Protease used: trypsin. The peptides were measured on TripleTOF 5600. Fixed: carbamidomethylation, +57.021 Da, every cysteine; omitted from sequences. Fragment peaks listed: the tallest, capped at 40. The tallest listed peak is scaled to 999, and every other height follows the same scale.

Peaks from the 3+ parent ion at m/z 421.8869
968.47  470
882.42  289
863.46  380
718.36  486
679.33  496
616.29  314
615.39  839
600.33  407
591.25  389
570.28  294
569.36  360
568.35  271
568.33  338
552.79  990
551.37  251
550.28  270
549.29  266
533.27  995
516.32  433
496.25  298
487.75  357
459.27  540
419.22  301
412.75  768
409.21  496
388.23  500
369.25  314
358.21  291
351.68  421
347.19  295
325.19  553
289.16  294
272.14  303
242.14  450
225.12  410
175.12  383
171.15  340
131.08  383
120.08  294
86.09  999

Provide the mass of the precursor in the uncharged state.
It is 1262.639 Da, since (m/z − 1.00728) × 3 gives that value.

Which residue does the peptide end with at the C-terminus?
Arginine, symbol R.

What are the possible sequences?
- VVPSYMQAVNR (near certain, 99%)

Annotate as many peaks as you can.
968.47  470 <y8>
882.42  289 <n/a>
863.46  380 <n/a>
718.36  486 <y6>
679.33  496 <n/a>
616.29  314 <n/a>
615.39  839 <n/a>
600.33  407 <n/a>
591.25  389 <n/a>
570.28  294 <n/a>
569.36  360 <n/a>
568.35  271 <n/a>
568.33  338 <n/a>
552.79  990 <n/a>
551.37  251 <n/a>
550.28  270 <n/a>
549.29  266 <n/a>
533.27  995 <y9²⁺>
516.32  433 <n/a>
496.25  298 <n/a>
487.75  357 <n/a>
459.27  540 <y4>
419.22  301 <n/a>
412.75  768 <n/a>
409.21  496 <n/a>
388.23  500 <y3>
369.25  314 <n/a>
358.21  291 <n/a>
351.68  421 <n/a>
347.19  295 <n/a>
325.19  553 <n/a>
289.16  294 <y2>
272.14  303 <n/a>
242.14  450 <n/a>
225.12  410 <n/a>
175.12  383 <y1>
171.15  340 <a2>
131.08  383 <n/a>
120.08  294 <n/a>
86.09  999 <n/a>

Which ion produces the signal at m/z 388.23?
The identity of the m/z 388.23 peak is y3: the last 3 residues (VNR), charge 1+.

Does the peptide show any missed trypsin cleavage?
The peptide contains none.

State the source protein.
Importin-4 (IPO4, Q8TEX9), residues 751 to 761.